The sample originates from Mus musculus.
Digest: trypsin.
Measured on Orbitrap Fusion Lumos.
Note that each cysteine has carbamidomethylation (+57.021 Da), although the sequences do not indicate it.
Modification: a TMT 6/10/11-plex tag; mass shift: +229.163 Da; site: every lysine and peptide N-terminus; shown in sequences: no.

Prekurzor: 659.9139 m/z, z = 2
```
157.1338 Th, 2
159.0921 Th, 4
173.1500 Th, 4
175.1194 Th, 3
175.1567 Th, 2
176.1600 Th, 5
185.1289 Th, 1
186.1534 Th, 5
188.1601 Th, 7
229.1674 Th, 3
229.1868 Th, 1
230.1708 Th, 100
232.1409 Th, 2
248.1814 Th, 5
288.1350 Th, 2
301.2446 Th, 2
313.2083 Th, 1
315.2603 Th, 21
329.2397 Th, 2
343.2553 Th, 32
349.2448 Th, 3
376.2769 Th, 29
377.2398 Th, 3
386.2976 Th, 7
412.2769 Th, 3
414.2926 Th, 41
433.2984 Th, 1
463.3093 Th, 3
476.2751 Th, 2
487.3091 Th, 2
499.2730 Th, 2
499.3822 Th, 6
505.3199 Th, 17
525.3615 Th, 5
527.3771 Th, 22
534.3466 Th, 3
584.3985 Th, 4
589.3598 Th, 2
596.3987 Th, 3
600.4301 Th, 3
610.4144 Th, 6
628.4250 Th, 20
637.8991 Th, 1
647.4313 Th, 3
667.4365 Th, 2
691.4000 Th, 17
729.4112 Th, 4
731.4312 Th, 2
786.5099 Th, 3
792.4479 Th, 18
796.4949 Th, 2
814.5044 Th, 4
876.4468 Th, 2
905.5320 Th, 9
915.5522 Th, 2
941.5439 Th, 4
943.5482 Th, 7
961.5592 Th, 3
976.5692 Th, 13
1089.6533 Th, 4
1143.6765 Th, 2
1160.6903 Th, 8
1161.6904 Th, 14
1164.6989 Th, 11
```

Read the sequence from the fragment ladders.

Precursor m/z 659.9139 at 2+ works out to 1317.813 Da neutral mass.

Stepping through the y ions from the C-terminus, beginning from water plus a proton (19.018):
y1 376.2769: +357.2591 = K(+229.16)
y2 505.3199: +129.0430 = E
y3 691.4000: +186.0801 = W
y4 792.4479: +101.0479 = T
y5 905.5320: +113.0841 = L/I
y6 976.5692: +71.0372 = A
Intact peptide (MH+) less the final y ion: 342.25 = L/I with the terminal +229.16

Reading from the N-terminal end, the b series starts at a proton (1.007):
b1 343.2553: +342.2480 = L/I with the terminal +229.16
b2 414.2926: +71.0373 = A
b3 527.3771: +113.0845 = L/I
b4 628.4250: +101.0479 = T
b5 814.5044: +186.0794 = W
b6 943.5482: +129.0438 = E
The whole peptide (MH+ - H2O) lies 357.26 above the last b ion, matching K(+229.16)

The peptide matched here is LALTWEK; its mass is calculated as 1317.806 Da. Note that the steps do not separate L from I.

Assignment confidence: 99%
Identified fragments: y1 376.28, y2 505.32, y3 691.40, y4 792.45, y5 905.53, y6 976.57, b1 343.26, b2 414.29, b3 527.38, b4 628.43, b5 814.50, b6 943.55, y2-H2O 487.31, b4-H2O 610.41, b5-H2O 796.49, a1 315.26, a2 386.30, a3 499.38, a4 600.43, a5 786.51, a6 915.55, AL-CO internal 157.13, AL internal 185.13, TW internal 288.14, imm. W 159.09, tag ion 230.17